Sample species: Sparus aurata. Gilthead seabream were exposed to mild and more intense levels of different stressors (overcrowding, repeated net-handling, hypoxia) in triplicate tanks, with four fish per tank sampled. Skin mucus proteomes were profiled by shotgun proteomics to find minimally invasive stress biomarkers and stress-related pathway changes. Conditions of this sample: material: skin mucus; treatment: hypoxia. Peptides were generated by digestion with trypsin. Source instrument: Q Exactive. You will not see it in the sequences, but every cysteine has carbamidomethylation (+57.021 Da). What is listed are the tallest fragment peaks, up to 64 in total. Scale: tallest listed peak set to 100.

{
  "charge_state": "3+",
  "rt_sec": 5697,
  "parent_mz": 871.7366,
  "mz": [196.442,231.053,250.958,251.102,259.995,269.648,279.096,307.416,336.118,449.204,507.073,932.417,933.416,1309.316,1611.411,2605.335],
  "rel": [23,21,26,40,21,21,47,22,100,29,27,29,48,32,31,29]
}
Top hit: DYGLVTTPQLHYMVCCQNTQGK
Estimated confidence: 0.60
Could also be: nothing close
Measured neutral mass: 2612.188 Da
Annotation:
- a2, 251.102
- b2, 279.096
- b3, 336.118
- b4, 449.204
- y15++, 932.417